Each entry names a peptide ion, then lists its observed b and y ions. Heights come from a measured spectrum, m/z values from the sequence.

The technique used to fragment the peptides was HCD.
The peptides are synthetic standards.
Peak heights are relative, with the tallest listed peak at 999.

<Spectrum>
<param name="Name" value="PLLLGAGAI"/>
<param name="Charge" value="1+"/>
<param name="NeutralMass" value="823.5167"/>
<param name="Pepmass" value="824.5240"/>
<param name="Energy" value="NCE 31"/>
<ions>
<ion mz="132.102" intensity="10" ion="y1"/>
<ion mz="211.144" intensity="599" ion="b2"/>
<ion mz="260.160" intensity="20" ion="y3"/>
<ion mz="324.228" intensity="999" ion="b3"/>
<ion mz="331.198" intensity="20" ion="y4"/>
<ion mz="388.219" intensity="60" ion="y5"/>
<ion mz="437.312" intensity="240" ion="b4"/>
<ion mz="494.334" intensity="130" ion="b5"/>
<ion mz="501.303" intensity="170" ion="y6"/>
<ion mz="565.371" intensity="230" ion="b6"/>
<ion mz="614.387" intensity="60" ion="y7"/>
<ion mz="622.392" intensity="130" ion="b7"/>
<ion mz="693.429" intensity="220" ion="b8"/>
</ions>
</Spectrum>

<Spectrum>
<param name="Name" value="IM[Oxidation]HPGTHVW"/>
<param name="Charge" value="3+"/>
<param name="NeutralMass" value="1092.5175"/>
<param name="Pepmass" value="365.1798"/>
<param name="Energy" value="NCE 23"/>
<ions>
<ion mz="199.596" intensity="80" ion="b3 2+"/>
<ion mz="205.097" intensity="470" ion="y1"/>
<ion mz="261.127" intensity="60" ion="b2"/>
<ion mz="276.634" intensity="20" ion="b5 2+"/>
<ion mz="304.166" intensity="180" ion="y2"/>
<ion mz="348.677" intensity="689" ion="y6 2+"/>
<ion mz="395.687" intensity="619" ion="b7 2+"/>
<ion mz="398.186" intensity="280" ion="b3"/>
<ion mz="417.206" intensity="70" ion="y7 2+"/>
<ion mz="441.224" intensity="10" ion="y3"/>
<ion mz="445.221" intensity="200" ion="b8 2+"/>
<ion mz="490.724" intensity="999" ion="y8 2+"/>
<ion mz="542.272" intensity="30" ion="y4"/>
<ion mz="599.294" intensity="80" ion="y5"/>
<ion mz="653.308" intensity="30" ion="b6"/>
<ion mz="696.346" intensity="340" ion="y6"/>
<ion mz="790.366" intensity="110" ion="b7"/>
</ions>
</Spectrum>

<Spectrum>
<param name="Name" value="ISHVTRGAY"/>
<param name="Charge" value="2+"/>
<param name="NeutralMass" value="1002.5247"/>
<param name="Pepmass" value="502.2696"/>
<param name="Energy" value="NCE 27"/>
<ions>
<ion mz="182.081" intensity="46" ion="y1"/>
<ion mz="201.123" intensity="46" ion="b2"/>
<ion mz="338.182" intensity="139" ion="b3"/>
<ion mz="402.212" intensity="999" ion="y7 2+"/>
<ion mz="411.733" intensity="116" ion="b8 2+"/>
<ion mz="437.251" intensity="46" ion="b4"/>
<ion mz="445.728" intensity="511" ion="y8 2+"/>
<ion mz="567.289" intensity="209" ion="y5"/>
<ion mz="666.357" intensity="372" ion="y6"/>
<ion mz="803.416" intensity="116" ion="y7"/>
<ion mz="890.448" intensity="93" ion="y8"/>
</ions>
</Spectrum>

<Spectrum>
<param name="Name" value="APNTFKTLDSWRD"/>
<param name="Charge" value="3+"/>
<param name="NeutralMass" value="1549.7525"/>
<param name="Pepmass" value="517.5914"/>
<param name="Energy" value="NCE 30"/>
<ions>
<ion mz="169.097" intensity="179" ion="b2"/>
<ion mz="282.132" intensity="30" ion="y4 2+"/>
<ion mz="283.140" intensity="30" ion="b3"/>
<ion mz="290.146" intensity="60" ion="y2"/>
<ion mz="380.703" intensity="15" ion="b7 2+"/>
<ion mz="384.188" intensity="30" ion="b4"/>
<ion mz="476.225" intensity="104" ion="y3"/>
<ion mz="494.759" intensity="30" ion="b9 2+"/>
<ion mz="510.759" intensity="164" ion="y8 2+"/>
<ion mz="531.256" intensity="30" ion="b5"/>
<ion mz="563.257" intensity="447" ion="y4"/>
<ion mz="584.293" intensity="194" ion="y9 2+"/>
<ion mz="631.314" intensity="15" ion="b11 2+"/>
<ion mz="634.817" intensity="343" ion="y10 2+"/>
<ion mz="659.351" intensity="45" ion="b6"/>
<ion mz="678.284" intensity="641" ion="y5"/>
<ion mz="691.839" intensity="999" ion="y11 2+"/>
<ion mz="740.365" intensity="268" ion="y12 2+"/>
<ion mz="760.399" intensity="45" ion="b7"/>
<ion mz="791.368" intensity="224" ion="y6"/>
<ion mz="892.416" intensity="328" ion="y7"/>
<ion mz="1020.511" intensity="104" ion="y8"/>
<ion mz="1167.579" intensity="30" ion="y9"/>
</ions>
</Spectrum>

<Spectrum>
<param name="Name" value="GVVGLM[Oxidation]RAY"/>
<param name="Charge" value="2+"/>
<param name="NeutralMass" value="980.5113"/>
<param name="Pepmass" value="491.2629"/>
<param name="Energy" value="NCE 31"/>
<ions>
<ion mz="157.097" intensity="430" ion="b2"/>
<ion mz="182.081" intensity="70" ion="y1"/>
<ion mz="256.166" intensity="90" ion="b3"/>
<ion mz="313.187" intensity="50" ion="b4"/>
<ion mz="335.173" intensity="70" ion="y5 2+"/>
<ion mz="363.684" intensity="20" ion="y6 2+"/>
<ion mz="409.219" intensity="60" ion="y3"/>
<ion mz="413.218" intensity="310" ion="y7 2+"/>
<ion mz="556.255" intensity="200" ion="y4"/>
<ion mz="573.307" intensity="30" ion="b6"/>
<ion mz="669.339" intensity="160" ion="y5"/>
<ion mz="726.360" intensity="999" ion="y6"/>
<ion mz="825.429" intensity="320" ion="y7"/>
</ions>
</Spectrum>

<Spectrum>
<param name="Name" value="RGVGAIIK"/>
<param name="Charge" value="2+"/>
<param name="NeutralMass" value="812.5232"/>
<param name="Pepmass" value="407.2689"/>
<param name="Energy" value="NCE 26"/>
<ions>
<ion mz="147.113" intensity="420" ion="y1"/>
<ion mz="260.197" intensity="220" ion="y2"/>
<ion mz="370.220" intensity="10" ion="b4"/>
<ion mz="373.281" intensity="10" ion="y3"/>
<ion mz="441.257" intensity="290" ion="b5"/>
<ion mz="554.341" intensity="999" ion="b6"/>
<ion mz="657.429" intensity="20" ion="y7"/>
<ion mz="667.425" intensity="500" ion="b7"/>
</ions>
</Spectrum>

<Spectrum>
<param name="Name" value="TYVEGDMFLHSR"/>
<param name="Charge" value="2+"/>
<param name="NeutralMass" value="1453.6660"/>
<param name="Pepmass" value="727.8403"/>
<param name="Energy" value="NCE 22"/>
<ions>
<ion mz="175.119" intensity="30" ion="y1"/>
<ion mz="262.151" intensity="160" ion="y2"/>
<ion mz="265.118" intensity="699" ion="b2"/>
<ion mz="364.187" intensity="290" ion="b3"/>
<ion mz="399.210" intensity="210" ion="y3"/>
<ion mz="481.729" intensity="60" ion="y8 2+"/>
<ion mz="493.229" intensity="160" ion="b4"/>
<ion mz="512.294" intensity="150" ion="y4"/>
<ion mz="546.251" intensity="190" ion="y9 2+"/>
<ion mz="550.251" intensity="30" ion="b5"/>
<ion mz="595.785" intensity="999" ion="y10 2+"/>
<ion mz="659.362" intensity="140" ion="y5"/>
<ion mz="665.278" intensity="110" ion="b6"/>
<ion mz="677.316" intensity="160" ion="y11 2+"/>
<ion mz="790.403" intensity="200" ion="y6"/>
<ion mz="796.318" intensity="40" ion="b7"/>
<ion mz="905.430" intensity="110" ion="y7"/>
<ion mz="943.387" intensity="50" ion="b8"/>
<ion mz="962.451" intensity="529" ion="y8"/>
<ion mz="1056.471" intensity="40" ion="b9"/>
<ion mz="1091.494" intensity="669" ion="y9"/>
<ion mz="1190.562" intensity="490" ion="y10"/>
<ion mz="1193.530" intensity="110" ion="b10"/>
<ion mz="1280.562" intensity="30" ion="b11"/>
</ions>
</Spectrum>

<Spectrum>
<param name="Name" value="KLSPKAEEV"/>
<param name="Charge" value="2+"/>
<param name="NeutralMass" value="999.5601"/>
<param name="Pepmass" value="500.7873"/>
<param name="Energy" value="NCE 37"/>
<ions>
<ion mz="118.086" intensity="343" ion="y1"/>
<ion mz="242.186" intensity="281" ion="b2"/>
<ion mz="247.129" intensity="94" ion="y2"/>
<ion mz="329.218" intensity="156" ion="b3"/>
<ion mz="377.727" intensity="31" ion="b7 2+"/>
<ion mz="442.248" intensity="62" ion="b8 2+"/>
<ion mz="447.209" intensity="31" ion="y4"/>
<ion mz="554.366" intensity="62" ion="b5"/>
<ion mz="575.304" intensity="312" ion="y5"/>
<ion mz="625.403" intensity="62" ion="b6"/>
<ion mz="672.356" intensity="999" ion="y6"/>
<ion mz="754.446" intensity="94" ion="b7"/>
<ion mz="759.388" intensity="780" ion="y7"/>
<ion mz="872.472" intensity="187" ion="y8"/>
<ion mz="883.488" intensity="94" ion="b8"/>
</ions>
</Spectrum>

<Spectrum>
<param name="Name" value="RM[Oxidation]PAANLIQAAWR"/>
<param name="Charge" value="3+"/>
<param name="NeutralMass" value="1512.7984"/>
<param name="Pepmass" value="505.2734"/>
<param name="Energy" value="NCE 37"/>
<ions>
<ion mz="175.119" intensity="320" ion="y1"/>
<ion mz="201.102" intensity="20" ion="b3 2+"/>
<ion mz="216.621" intensity="20" ion="y3 2+"/>
<ion mz="236.620" intensity="100" ion="b4 2+"/>
<ion mz="272.139" intensity="40" ion="b5 2+"/>
<ion mz="304.144" intensity="90" ion="b2"/>
<ion mz="329.160" intensity="40" ion="b6 2+"/>
<ion mz="361.198" intensity="100" ion="y2"/>
<ion mz="385.703" intensity="70" ion="b7 2+"/>
<ion mz="432.235" intensity="140" ion="y3"/>
<ion mz="472.234" intensity="90" ion="b4"/>
<ion mz="503.272" intensity="350" ion="y4"/>
<ion mz="543.271" intensity="160" ion="b5"/>
<ion mz="557.312" intensity="20" ion="y10 2+"/>
<ion mz="631.331" intensity="999" ion="y5"/>
<ion mz="657.314" intensity="789" ion="b6"/>
<ion mz="744.415" intensity="270" ion="y6"/>
<ion mz="770.398" intensity="390" ion="b7"/>
<ion mz="857.499" intensity="30" ion="y7"/>
<ion mz="883.482" intensity="40" ion="b8"/>
</ions>
</Spectrum>

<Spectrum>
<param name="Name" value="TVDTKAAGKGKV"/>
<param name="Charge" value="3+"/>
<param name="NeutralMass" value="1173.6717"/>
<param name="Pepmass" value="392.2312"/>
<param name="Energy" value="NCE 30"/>
<ions>
<ion mz="118.086" intensity="90" ion="y1"/>
<ion mz="201.123" intensity="250" ion="b2"/>
<ion mz="246.181" intensity="70" ion="y2"/>
<ion mz="280.182" intensity="10" ion="y6 2+"/>
<ion mz="303.203" intensity="120" ion="y3"/>
<ion mz="315.700" intensity="20" ion="y7 2+"/>
<ion mz="316.150" intensity="40" ion="b3"/>
<ion mz="379.748" intensity="240" ion="y8 2+"/>
<ion mz="430.272" intensity="460" ion="y9 2+"/>
<ion mz="431.298" intensity="50" ion="y4"/>
<ion mz="487.785" intensity="999" ion="y10 2+"/>
<ion mz="529.304" intensity="30" ion="b11 2+"/>
<ion mz="537.319" intensity="220" ion="y11 2+"/>
<ion mz="559.356" intensity="280" ion="y6"/>
<ion mz="630.393" intensity="579" ion="y7"/>
<ion mz="758.488" intensity="90" ion="y8"/>
</ions>
</Spectrum>

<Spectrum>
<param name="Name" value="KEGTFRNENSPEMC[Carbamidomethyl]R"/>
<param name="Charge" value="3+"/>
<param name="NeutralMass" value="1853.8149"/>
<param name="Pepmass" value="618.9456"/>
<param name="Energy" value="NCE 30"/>
<ions>
<ion mz="175.119" intensity="80" ion="y1"/>
<ion mz="258.145" intensity="30" ion="b2"/>
<ion mz="346.646" intensity="80" ion="y5 2+"/>
<ion mz="466.190" intensity="60" ion="y3"/>
<ion mz="481.738" intensity="40" ion="b8 2+"/>
<ion mz="538.760" intensity="40" ion="b9 2+"/>
<ion mz="582.276" intensity="70" ion="b10 2+"/>
<ion mz="595.233" intensity="30" ion="y4"/>
<ion mz="646.777" intensity="30" ion="y10 2+"/>
<ion mz="692.285" intensity="140" ion="y5"/>
<ion mz="720.311" intensity="50" ion="y11 2+"/>
<ion mz="770.835" intensity="40" ion="y12 2+"/>
<ion mz="779.317" intensity="40" ion="y6"/>
<ion mz="799.346" intensity="669" ion="y13 2+"/>
<ion mz="863.867" intensity="999" ion="y14 2+"/>
<ion mz="893.360" intensity="40" ion="y7"/>
</ions>
</Spectrum>